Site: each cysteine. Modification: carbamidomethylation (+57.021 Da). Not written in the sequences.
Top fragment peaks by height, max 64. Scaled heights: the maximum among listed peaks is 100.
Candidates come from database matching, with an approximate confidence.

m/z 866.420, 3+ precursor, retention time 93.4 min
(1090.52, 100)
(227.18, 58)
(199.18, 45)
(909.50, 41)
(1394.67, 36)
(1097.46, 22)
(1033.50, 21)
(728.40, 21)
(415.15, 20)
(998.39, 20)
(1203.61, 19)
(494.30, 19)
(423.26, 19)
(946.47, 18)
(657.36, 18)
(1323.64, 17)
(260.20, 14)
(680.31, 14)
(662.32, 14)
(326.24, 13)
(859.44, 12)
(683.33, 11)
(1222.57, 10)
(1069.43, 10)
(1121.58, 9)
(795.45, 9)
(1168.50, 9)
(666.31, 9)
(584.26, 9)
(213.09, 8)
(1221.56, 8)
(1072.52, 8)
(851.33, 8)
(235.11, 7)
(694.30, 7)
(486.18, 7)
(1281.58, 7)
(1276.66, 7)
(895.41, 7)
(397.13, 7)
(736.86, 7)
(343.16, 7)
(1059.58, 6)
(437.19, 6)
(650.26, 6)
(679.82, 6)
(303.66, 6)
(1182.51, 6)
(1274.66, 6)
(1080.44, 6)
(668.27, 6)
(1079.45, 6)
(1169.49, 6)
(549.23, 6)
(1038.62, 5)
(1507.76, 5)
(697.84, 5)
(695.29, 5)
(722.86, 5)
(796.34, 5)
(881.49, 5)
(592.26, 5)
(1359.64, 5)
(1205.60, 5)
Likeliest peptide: ILVFGHQNPDSDAIGSSMAYAYLK (fairly confident, 90%)
Molecular formula: C117H177N29O36S
Calculated monoisotopic mass: 2596.2632 Da
Bond coverage: 16 of 23
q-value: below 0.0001
Source protein: Probable manganese-dependent inorganic pyrophosphatase (ppaC, O68579)
Organism: Streptococcus mutans
Measured neutral mass: 2596.238 Da
Stretches of unproven order: F4-Q7, P9-D10, S11-D12, L23-K24
Peak labels:
y10 1090.52
b2 227.18
a2 199.18
b8 909.50
b13 1394.67
y9 1033.50
y6 728.40
int PDSD 415.15
y11 1203.61
y4 494.30
y3 423.26
y8 946.47
y5 657.36
b12 1323.64
y2 260.20
b12^2+ 662.32
b3 326.24
y7 859.44
b10 1121.58
b7 795.45
int PD 213.09
y10-18 1072.52
int AY 235.11
int PDSDA 486.18
int GHQN 437.19
y12 1274.66
b14 1507.76
b13^2+ 697.84
a8 881.49

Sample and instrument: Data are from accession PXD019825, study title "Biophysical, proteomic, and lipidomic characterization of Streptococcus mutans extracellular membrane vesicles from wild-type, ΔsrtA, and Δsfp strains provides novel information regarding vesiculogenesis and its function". The sample material stems from Streptococcus mutans serotype C. The sample: material: cytoplasmic membrane; medium: Terleckyj defined medium; genotype: wild type. The proteins were cleaved with trypsin. Instrument = Q Exactive HF.